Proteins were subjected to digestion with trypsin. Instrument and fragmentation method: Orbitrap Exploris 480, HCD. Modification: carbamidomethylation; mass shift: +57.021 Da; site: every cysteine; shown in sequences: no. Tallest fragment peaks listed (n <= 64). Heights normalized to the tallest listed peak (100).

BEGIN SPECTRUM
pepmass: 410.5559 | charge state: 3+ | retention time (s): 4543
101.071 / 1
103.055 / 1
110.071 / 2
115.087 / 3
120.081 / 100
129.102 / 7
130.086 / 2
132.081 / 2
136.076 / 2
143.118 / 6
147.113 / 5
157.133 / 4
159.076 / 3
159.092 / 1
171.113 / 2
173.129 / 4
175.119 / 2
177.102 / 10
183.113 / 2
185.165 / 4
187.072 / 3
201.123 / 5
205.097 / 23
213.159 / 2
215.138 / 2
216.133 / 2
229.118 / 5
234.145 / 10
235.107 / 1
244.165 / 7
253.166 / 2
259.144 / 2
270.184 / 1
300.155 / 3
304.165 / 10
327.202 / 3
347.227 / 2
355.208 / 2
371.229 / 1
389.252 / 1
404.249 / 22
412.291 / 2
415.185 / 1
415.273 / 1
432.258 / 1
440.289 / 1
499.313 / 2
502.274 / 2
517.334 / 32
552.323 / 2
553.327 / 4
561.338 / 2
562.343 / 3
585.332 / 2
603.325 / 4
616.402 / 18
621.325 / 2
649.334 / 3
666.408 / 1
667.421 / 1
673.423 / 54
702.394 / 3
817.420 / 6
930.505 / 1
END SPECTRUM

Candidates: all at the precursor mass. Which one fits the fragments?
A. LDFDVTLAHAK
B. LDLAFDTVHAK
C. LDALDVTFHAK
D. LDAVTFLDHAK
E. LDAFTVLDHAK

C, LDALDVTFHAK. For the b and y ions, the match counts are 3 for A, 4 for B, 9 for C, 5 for D and 5 for E.

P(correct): 99%
Peaks accounted for:
147.113	y1
355.208	y3
502.274	y4
603.325	y5
702.394	y6
817.420	y7
930.505	y8
229.118	b2
300.155	b3
129.102	y1-H2O
130.086	y1-NH3
201.123	a2
415.185	int(DALD)
110.071	imm H
120.081	imm F
Likely co-fragmented peptide: FGVIGLSK [z=2] - b2 205.097, y2 234.145, b3 304.165, y3 347.227, y4 404.249, y5 517.334, y6 616.402, y7 673.423